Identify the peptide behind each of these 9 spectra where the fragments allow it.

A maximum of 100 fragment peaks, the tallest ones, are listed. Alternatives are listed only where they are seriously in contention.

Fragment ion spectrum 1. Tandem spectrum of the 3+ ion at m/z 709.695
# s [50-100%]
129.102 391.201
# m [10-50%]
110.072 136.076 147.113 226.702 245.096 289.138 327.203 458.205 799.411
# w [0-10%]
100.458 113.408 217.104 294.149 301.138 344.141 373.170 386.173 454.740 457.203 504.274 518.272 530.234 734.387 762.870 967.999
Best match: KLYEQHHVVQDM[+15.9949]LVPM[+15.9949]K
Probability: 0.90
Runners-up: none close
Explained intensity: 69% | Cleavages seen: 6 of 16 | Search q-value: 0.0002 | From protein: Delta(24)-sterol reductase (Dhcr24, Q8VCH6) | Measured neutral mass: 2126.063 Da
Identified fragments: 110.072 H immonium, 129.102 y1-H2O, 136.076 Y immonium, 147.113 y1, 245.096 int(PM[+15.9949]), 294.149 y2, 327.203 y3-CH4SO, 391.201 y3, 518.272 b8²⁺, 762.870 b12²⁺, 799.411 b6

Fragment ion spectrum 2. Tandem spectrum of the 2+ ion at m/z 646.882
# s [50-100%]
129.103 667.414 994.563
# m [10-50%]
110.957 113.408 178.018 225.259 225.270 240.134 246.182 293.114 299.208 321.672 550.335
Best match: KAVPTEPPVQKV
Probability: 0.90
Runners-up: none close
Explained intensity: 45% | Cleavages seen: 3 of 11 | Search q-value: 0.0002 | From protein: Adenosine 3'-phospho 5'-phosphosulfate transporter 1 (Slc35b2, Q91ZN5) | Measured neutral mass: 1291.749 Da
Identified fragments: 246.182 y2, 299.208 b3, 550.335 int(PPVQK), 667.414 y6, 994.563 y9

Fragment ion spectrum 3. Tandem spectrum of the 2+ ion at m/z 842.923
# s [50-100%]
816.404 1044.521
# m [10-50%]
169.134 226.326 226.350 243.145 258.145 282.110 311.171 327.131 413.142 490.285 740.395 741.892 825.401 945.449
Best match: DSPVNKVEPNDTLEK
Probability: 0.90
Runners-up: none close
Explained intensity: 77% | Cleavages seen: 5 of 14 | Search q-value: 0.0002 | From protein: Ceramide synthase 5 (Cers5, Q9D6K9) | Measured neutral mass: 1683.831 Da
Identified fragments: 243.145 int(NK), 258.145 y2-H2O, 282.110 b3-H2O, 311.171 int(PVN), 327.131 int(PND), 490.285 y4, 740.395 b7, 741.892 y13²⁺, 816.404 y7, 945.449 y8, 1044.521 y9

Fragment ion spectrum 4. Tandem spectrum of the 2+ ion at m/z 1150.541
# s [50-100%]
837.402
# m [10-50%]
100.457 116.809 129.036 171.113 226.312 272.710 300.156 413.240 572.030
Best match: AVEIVAQEM[+15.9949]M[+15.9949]TDLPSTFEEK
Probability: 0.60
Runners-up: other 0.40
Measured neutral mass: 2299.067 Da
Identified fragments: 171.113 b2, 300.156 b3, 413.240 b4, 837.402 y7

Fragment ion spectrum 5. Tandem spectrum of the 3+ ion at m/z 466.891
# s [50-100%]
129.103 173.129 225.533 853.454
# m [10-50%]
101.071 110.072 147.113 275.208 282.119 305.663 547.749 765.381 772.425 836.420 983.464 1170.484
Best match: LSSQM[+15.9949]ADDM[+15.9949]LKK
Probability: 0.90
Runners-up: none close
Explained intensity: 65% | Cleavages seen: 5 of 11 | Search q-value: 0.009 | From protein: 2-amino-3-ketobutyrate coenzyme A ligase, mitochondrial (Gcat, O88986) | Measured neutral mass: 1397.651 Da
Identified fragments: 101.071 Q immonium, 129.103 y1-H2O, 147.113 y1, 173.129 a2, 275.208 y2, 547.749 y9-NH3²⁺, 765.381 y6, 772.425 y7-CH4SO, 836.420 y7, 983.464 y8

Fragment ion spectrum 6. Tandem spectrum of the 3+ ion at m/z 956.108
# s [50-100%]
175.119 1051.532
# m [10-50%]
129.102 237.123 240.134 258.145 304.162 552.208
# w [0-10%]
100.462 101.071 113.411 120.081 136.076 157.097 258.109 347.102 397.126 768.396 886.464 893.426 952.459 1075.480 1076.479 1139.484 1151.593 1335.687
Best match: GVTYC[+57.0215]GESAASSLTM[+15.9949]ANVPWHEEVVR
Probability: 0.60
Runners-up: other 0.40
Measured neutral mass: 2865.302 Da
Identified fragments: 129.102 a2, 136.076 Y immonium, 157.097 b2, 175.119 y1, 240.134 b3-H2O, 258.145 b3, 347.102 int(C[+57.0215]GE), 768.396 y6, 1051.532 y8, 1335.687 y11

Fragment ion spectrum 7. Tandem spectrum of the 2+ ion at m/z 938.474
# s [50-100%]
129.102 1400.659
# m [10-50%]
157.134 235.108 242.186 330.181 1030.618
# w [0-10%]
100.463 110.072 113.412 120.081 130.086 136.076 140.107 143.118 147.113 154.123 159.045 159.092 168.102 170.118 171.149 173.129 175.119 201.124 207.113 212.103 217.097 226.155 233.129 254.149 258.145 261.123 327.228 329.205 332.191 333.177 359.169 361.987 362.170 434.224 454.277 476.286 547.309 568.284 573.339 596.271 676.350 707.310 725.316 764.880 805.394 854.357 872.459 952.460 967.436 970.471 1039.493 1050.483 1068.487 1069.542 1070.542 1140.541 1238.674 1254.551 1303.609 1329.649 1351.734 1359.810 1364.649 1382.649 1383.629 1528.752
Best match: FSLKPYTSFEELTGEK
Probability: 0.99
Runners-up: none close
Explained intensity: 79% | Cleavages seen: 13 of 15 | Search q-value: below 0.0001 | From protein: Prostaglandin G/H synthase 2 (Ptgs2, Q05769) | Measured neutral mass: 1874.933 Da
Identified fragments: 120.081 F immonium, 129.102 y1-H2O, 130.086 y1-NH3, 136.076 Y immonium, 147.113 y1, 173.129 int(SL-CO), 201.124 int(SL), 207.113 a2, 217.097 b2-H2O, 226.155 int(KP), 233.129 int(PY-CO), 235.108 b2, 242.186 int(LK), 258.145 y2-H2O, 261.123 int(PY), 330.181 b3-H2O, 333.177 y3, 362.170 int(PYT), 434.224 y4, 476.286 b4, 547.309 y5, 573.339 b5, 596.271 int(PYTSF), 676.350 y6, 725.316 int(PYTSFE), 764.880 y13²⁺, 805.394 y7, 952.460 y8, 1039.493 y9, 1140.541 y10, 1303.609 y11, 1382.649 y12-H2O, 1383.629 y12-NH3, 1400.659 y12, 1528.752 y13

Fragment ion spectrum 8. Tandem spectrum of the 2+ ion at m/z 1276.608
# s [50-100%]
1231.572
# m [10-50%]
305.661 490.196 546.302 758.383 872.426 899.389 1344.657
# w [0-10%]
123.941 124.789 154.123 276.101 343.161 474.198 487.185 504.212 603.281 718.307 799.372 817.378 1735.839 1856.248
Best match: DVQM[+15.9949]LDVYDLIPFDNPDGGVWK
Probability: 0.90
Runners-up: none close
Explained intensity: 83% | Cleavages seen: 10 of 21 | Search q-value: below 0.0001 | From protein: Alpha-mannosidase 2 (Man2a1, P27046) | Measured neutral mass: 2551.201 Da
Identified fragments: 276.101 int(QM[+15.9949]), 343.161 b3, 474.198 int(PFDN), 490.196 b4, 504.212 int(QM[+15.9949]LD), 546.302 y5, 603.281 b5, 718.307 b6, 758.383 y7, 799.372 b7-H2O, 817.378 b7, 872.426 y8, 1231.572 y11, 1344.657 y12, 1735.839 y15

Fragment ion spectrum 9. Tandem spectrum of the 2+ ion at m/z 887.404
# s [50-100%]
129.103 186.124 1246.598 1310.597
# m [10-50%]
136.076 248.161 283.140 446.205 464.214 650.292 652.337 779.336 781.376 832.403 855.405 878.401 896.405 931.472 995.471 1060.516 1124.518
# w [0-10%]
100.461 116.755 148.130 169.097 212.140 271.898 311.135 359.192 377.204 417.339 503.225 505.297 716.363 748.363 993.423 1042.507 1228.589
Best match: YDGKWEVDEM[+15.9949]KETK
Probability: 0.99
Runners-up: none close
Explained intensity: 90% | Cleavages seen: 10 of 13 | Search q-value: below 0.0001 | From protein: Calnexin (Canx, P35564) | Measured neutral mass: 1772.793 Da
Identified fragments: 129.103 y1-H2O, 136.076 Y immonium, 186.124 int(GK), 248.161 y2, 359.192 y3-H2O, 377.204 y3, 446.205 b4-H2O, 464.214 b4, 505.297 y4, 650.292 b5, 652.337 y5, 716.363 y12-CH4SO²⁺, 748.363 y12²⁺, 779.336 b6, 781.376 y6, 832.403 y7-CH4SO, 855.405 parent-CH4SO²⁺, 878.401 b7, 896.405 y7, 931.472 y8-CH4SO, 993.423 b8, 995.471 y8, 1060.516 y9-CH4SO, 1124.518 y9, 1246.598 y10-CH4SO, 1310.597 y10

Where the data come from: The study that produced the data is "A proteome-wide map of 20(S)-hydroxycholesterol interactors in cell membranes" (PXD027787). Material from Mus musculus was analysed. The sample: strain: NIH3T3; material: cell lysate; extract: biotinylated 20(S)-hydroxycholesterol probe pulldown. The proteins underwent trypsin digestion. The experiment used HCD for fragmentation.